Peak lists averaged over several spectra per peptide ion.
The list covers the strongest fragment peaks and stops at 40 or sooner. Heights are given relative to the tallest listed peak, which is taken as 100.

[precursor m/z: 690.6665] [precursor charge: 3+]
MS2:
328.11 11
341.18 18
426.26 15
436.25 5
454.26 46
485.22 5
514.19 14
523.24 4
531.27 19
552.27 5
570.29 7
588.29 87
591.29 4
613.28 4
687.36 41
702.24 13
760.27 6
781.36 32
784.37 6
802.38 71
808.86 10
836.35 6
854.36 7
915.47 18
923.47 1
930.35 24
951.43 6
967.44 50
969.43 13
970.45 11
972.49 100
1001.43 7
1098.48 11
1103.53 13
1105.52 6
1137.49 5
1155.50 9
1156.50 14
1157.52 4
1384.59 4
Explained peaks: 531.27: y5, 588.29: y6 +G, 687.36: y7 +V, 802.38: y8 +D, 915.47: y9 +L, 972.49: y10 +G, 1103.53: y11 +M, 552.27: y11(2+), 808.86: y15(2+), 951.43: y18(2+) +TAI, 341.18: b4, 454.26: b5 +I, 781.36: b8 +PDD, 967.44: b9 +W, 1098.48: b10 +M, 1155.50: b11 +G, 784.37: y8-H2O, 436.25: b5-H2O, 1137.49: b11-H2O, 426.26: a5, 328.11: int. PDD, 514.19: int. PDDW, 702.24: int. PDDWMG
Top candidate: PATAIPDDWMGLDVGPDATK
Est. probability: 99%
Could also be: none
Modifications: none | Chemical formula: C91H140N22O31S

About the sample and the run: Sample: Zea mays. The experiment used CID for fragmentation.